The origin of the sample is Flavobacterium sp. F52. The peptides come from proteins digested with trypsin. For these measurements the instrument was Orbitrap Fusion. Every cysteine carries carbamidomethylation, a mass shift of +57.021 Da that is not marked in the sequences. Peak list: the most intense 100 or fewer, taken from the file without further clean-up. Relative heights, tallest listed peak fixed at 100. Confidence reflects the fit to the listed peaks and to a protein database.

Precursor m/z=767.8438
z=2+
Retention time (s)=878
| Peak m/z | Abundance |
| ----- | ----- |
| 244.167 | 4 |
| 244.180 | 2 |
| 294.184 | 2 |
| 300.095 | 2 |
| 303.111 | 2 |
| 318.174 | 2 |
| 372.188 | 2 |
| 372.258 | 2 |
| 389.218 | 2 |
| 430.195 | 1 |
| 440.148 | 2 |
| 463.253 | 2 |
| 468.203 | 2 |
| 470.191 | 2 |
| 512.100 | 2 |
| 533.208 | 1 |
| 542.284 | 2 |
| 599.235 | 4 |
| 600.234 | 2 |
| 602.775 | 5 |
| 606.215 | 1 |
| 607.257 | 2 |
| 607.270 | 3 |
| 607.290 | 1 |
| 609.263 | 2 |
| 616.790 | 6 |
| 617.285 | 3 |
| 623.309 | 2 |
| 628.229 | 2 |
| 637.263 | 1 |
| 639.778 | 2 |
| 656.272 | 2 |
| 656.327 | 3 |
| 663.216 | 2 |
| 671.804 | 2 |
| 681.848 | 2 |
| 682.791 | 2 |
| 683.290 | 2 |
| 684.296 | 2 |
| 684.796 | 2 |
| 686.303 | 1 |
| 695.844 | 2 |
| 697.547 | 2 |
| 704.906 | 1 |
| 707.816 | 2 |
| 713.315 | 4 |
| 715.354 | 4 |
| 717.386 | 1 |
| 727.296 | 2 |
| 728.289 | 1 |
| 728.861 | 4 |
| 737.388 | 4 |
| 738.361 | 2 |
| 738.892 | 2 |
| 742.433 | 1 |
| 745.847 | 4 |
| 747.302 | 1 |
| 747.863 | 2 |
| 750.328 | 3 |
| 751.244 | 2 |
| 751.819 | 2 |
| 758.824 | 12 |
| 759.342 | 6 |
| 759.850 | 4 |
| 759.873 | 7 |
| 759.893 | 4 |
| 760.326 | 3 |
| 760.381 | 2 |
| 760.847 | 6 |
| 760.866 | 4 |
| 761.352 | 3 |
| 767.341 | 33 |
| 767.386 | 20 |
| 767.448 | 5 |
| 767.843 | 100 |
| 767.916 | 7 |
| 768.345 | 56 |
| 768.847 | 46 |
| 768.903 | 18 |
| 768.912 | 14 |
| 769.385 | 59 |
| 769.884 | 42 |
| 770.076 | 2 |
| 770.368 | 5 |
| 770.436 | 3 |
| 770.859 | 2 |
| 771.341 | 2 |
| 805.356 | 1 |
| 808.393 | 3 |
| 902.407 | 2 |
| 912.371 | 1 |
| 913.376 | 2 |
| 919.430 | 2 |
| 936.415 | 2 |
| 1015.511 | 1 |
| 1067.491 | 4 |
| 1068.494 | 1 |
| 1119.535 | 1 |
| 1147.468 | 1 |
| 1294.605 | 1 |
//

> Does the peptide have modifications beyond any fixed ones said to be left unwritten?
No, none.

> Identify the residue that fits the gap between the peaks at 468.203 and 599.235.
The observed gap, 131.032, agrees with the residue mass of methionine (M), 131.040.

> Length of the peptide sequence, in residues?
Number of residues: 14.

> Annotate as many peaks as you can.
767.843 → p++
768.345 → p++ 13C
768.847 → p++ 13C2
758.824 → p-H2O++
759.342 → p-NH3++
602.775 → y11++
599.235 → b5
759.850 → p-NH3++ 13C
1067.491 → y10
808.393 → y8
727.296 → b6
468.203 → b4
600.234 → b5 13C
919.430 → y9-NH3
318.174 → y3
372.188 → y4-NH3
389.218 → y4
682.791 → y12++
623.309 → y6
609.263 → b11++
683.290 → y12++ 13C
913.376 → b8 13C
1068.494 → y10 13C
912.371 → b8

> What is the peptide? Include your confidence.
GICHMQANAYANGK
Confidence in the match: confident
Could also be: none found

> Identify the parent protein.
Multifunctional fusion protein (lpxC, A0AAC9D2R4, Flavobacterium anhuiense), residues 437 to 450.